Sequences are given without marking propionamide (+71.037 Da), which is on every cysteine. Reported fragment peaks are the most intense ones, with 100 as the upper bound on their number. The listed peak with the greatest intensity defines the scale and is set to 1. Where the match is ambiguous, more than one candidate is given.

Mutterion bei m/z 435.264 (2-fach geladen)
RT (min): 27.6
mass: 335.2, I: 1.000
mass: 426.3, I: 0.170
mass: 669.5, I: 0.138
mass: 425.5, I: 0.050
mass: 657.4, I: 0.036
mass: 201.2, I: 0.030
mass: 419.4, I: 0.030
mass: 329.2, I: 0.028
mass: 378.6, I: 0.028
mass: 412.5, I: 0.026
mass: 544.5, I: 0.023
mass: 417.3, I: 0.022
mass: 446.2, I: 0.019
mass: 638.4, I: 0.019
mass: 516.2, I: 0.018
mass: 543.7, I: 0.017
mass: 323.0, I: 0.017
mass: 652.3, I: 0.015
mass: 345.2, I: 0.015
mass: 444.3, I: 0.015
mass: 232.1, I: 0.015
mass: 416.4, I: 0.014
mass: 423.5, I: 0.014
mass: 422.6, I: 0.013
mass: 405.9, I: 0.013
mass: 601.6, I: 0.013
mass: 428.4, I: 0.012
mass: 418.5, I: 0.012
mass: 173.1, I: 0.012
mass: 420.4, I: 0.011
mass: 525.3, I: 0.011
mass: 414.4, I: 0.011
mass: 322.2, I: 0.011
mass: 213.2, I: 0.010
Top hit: LSPQVLGR
Confidence in the match: secure, 99%
Calculated monoisotopic mass: 868.5131 Da; Intensity explained: 63%; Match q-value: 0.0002; Neutral mass: 868.513 Da; Order not fixed by the main ion series: P3-R8
Matched peaks: 201.2 (b2); 335.2 (y6(2+)); 378.6 (y7(2+)); 669.5 (y6)

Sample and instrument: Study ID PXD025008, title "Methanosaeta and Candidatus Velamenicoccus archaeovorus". Experimental condition: run type: fraction series; organism: Methanosaeta and Candidatus Velamenicoccus archaeovorus (enrichment culture); material: cells; medium: methanogenic medium with limonene as carbon source; extract: 10 000 S pellet (10kS cells); fraction: gel slice 04. Protease: trypsin. Instrument and fragmentation method: LTQ Orbitrap Velos, CID. Fragments were measured at unit resolution, so match them within 0.5 m/z.